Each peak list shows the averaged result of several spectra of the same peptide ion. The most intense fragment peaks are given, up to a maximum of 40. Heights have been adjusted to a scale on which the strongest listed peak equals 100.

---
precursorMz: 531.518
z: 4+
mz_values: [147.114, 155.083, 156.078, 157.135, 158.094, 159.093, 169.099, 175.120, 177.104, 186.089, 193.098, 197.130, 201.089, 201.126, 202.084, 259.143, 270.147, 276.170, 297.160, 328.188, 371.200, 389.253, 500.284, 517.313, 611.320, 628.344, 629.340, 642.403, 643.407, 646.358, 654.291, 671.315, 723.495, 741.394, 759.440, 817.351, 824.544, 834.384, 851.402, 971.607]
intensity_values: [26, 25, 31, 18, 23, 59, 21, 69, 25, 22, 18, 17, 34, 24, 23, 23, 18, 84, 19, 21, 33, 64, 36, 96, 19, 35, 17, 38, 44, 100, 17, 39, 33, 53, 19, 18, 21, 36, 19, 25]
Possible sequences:
#1 (cam)-QREAEYKDWTIEQITR, highly likely
Intensity explained: 61% | Cleavages seen: 9 of 15 | Order taken from the database: R2-E5, K7-T10
Peak labels: 158.09 = a1, 159.09 = immonium W, 175.12 = y1, 186.09 = b1, 201.09 = EA internal, 259.14 = y2-17, 276.17 = y2, 371.20 = IEQ internal, 389.25 = y3, 500.28 = y4-17, 517.31 = y4, 628.34 = y5-18, 629.34 = y5-17, 646.36 = y5, 654.29 = b5-17, 671.32 = b5, 759.44 = y6, 817.35 = b6-17, 834.38 = b6

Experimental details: This sample is of Escherichia coli origin. Fragmented by HCD.